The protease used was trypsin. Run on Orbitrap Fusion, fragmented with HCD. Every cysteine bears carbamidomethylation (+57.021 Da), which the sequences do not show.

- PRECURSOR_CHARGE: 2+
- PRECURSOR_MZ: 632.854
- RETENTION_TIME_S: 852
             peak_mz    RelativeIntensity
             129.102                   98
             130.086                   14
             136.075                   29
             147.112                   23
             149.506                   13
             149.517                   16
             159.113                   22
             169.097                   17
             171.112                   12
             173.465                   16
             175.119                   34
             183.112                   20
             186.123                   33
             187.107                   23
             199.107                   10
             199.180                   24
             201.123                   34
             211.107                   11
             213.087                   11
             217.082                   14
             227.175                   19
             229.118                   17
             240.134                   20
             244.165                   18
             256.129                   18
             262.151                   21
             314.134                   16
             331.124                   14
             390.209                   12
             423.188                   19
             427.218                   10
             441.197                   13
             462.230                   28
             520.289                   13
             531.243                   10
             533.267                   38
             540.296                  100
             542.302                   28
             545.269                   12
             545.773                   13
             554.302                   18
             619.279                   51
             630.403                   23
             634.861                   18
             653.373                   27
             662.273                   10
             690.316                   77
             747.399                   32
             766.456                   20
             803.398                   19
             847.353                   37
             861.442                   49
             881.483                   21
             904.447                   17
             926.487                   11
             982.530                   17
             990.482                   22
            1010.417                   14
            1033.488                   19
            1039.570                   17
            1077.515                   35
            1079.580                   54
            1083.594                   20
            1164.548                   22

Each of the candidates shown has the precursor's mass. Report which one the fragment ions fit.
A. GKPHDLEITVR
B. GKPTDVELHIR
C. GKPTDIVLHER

Answer C: GKPTDIVLHER.

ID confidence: 0.99
Peak assignments: 169.097 -> b2-NH3; 175.119 -> y1; 186.123 -> b2; 314.134 -> internal PTD; 427.218 -> internal PTDI; 540.296 -> y9(2+); 554.302 -> y4; 653.373 -> y5; 766.456 -> y6; 881.483 -> y7; 982.530 -> y8; 1079.580 -> y9